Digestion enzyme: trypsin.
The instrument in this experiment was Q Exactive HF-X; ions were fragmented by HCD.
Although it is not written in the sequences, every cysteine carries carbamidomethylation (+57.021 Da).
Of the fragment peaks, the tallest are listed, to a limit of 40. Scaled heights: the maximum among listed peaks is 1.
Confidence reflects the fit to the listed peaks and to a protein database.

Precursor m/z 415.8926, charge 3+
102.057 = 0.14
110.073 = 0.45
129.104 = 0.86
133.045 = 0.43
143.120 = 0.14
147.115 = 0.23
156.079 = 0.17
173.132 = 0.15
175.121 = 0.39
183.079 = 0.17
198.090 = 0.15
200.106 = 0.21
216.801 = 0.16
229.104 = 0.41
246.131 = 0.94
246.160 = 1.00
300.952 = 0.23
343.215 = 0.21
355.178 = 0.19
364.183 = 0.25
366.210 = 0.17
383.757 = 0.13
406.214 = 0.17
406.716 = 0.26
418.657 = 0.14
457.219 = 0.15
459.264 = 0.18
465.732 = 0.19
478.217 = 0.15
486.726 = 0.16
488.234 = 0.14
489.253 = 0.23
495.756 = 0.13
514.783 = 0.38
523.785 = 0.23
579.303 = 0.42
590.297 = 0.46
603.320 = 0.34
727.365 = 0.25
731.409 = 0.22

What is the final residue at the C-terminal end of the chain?
Arginine (R)

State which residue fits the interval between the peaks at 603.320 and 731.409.
The spacing of 128.089 matches lysine (K), whose residue mass is 128.095.

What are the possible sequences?
AQESVKDEAIR (0.99)

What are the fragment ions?
102.057 = immonium E | 175.121 = y1 | 183.079 = b2-NH3 | 200.106 = b2 | 366.210 = y6++ | 459.264 = y8++ | 514.783 = y9-H2O++ | 523.785 = y9++ | 579.303 = y10-NH3++ | 603.320 = y5 | 731.409 = y6

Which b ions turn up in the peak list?
b2.

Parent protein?
Small ribosomal subunit protein uS2 (rpsB, A0A1D2K665, Brochothrix thermosphacta), residues 76 to 86.

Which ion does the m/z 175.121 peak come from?
m/z 175.121 corresponds to y1, i.e. the last residue (R), charge 1+.

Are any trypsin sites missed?
It contains 1, located after K6.